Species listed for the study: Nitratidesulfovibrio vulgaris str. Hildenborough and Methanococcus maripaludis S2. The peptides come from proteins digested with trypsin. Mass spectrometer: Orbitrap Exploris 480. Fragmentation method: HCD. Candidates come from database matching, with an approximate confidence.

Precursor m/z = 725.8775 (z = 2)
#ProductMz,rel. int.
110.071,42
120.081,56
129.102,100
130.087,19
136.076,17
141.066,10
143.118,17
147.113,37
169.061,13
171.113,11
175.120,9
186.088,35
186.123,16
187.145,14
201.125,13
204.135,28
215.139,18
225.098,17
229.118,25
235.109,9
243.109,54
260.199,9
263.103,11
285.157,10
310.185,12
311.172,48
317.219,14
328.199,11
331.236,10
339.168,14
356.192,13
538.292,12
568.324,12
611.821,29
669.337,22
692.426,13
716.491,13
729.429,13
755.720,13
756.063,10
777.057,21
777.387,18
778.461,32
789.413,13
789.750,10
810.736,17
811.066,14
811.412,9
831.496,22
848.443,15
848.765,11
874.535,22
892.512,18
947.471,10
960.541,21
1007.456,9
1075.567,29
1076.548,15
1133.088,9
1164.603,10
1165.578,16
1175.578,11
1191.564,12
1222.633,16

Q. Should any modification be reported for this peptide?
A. None.

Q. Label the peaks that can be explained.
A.
147.113  y1 +K
260.199  y2 +L
331.236  y3 +A
831.496  y8
960.541  y9 +E
1075.567  y10 +D
538.292  y10^2
1222.633  y11 +F
611.821  y11^2
669.337  y12^2 +D
229.118  b2 +LD
1191.564  b11
129.102  y1-H2O
130.087  y1-NH3
201.125  a2
120.081  immonium F

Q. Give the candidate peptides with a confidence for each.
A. LDFDEDSGKIALK (0.99)
Looks chimeric with: ANGLITPFRPM(ox)SMEATSGKNPINHIGK (4+), giving b2 186.088, y2 204.135, b3 243.109, y3 317.219, b4 356.192, y5 568.324, y7 778.461